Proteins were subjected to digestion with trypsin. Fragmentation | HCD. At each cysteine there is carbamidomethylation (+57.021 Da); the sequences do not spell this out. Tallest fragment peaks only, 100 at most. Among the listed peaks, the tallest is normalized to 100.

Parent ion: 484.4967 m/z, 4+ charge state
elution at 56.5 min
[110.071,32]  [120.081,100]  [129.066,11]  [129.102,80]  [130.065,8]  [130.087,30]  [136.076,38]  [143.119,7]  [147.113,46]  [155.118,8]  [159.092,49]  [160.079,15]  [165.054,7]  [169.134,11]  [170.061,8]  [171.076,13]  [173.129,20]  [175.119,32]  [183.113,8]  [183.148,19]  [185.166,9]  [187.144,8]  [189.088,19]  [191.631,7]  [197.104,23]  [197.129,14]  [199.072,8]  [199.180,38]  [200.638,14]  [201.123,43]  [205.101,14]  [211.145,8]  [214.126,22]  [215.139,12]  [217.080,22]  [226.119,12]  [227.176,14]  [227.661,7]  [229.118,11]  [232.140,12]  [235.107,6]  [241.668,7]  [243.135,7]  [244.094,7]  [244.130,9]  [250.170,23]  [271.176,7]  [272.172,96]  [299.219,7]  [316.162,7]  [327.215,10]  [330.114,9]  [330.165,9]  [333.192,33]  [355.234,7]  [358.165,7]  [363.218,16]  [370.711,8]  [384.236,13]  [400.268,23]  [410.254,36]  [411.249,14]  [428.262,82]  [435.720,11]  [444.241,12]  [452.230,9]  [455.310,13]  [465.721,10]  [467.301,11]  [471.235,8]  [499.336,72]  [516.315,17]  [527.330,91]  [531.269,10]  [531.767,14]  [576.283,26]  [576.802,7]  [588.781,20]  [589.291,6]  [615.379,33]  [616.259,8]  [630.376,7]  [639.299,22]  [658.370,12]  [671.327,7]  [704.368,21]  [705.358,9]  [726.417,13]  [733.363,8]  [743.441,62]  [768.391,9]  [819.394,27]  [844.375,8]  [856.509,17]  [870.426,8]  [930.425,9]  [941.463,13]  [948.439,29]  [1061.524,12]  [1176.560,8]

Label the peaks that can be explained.
147.113 y1, 333.192 y2, 576.283 y4, 704.368 y5, 819.394 y6, 948.439 y7, 1061.524 y8, 531.269 y8(2+), 1176.560 y9, 588.781 y9(2+), 639.299 y10(2+), 214.126 b2, 327.215 b3, 428.262 b4, 527.330 b5, 658.370 b6, 129.102 y1-H2O, 130.087 y1-NH3, 316.162 y2-NH3, 930.425 y7-H2O, 465.721 y7-H2O(2+), 197.104 b2-NH3, 410.254 b4-H2O, 299.219 a3, 400.268 a4, 499.336 a5, 630.376 a6, 330.165 TDL internal, 159.092 imm W, 531.767 y8(2+) isotope

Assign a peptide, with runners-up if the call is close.
GRLTVMTDLEDKNEWK [99%]

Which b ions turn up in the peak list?
b2, b3, b4, b5 and b6.

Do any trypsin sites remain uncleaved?
The missed-cleavage count is 2, with no cut after R2 and K12.

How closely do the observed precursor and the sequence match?
Calculation gives m/z 484.4965, hence an error of +0.5 ppm.

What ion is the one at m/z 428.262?
m/z 428.262 is labelled b4, which refers to the first 4 residues (GRLT), charge 1+.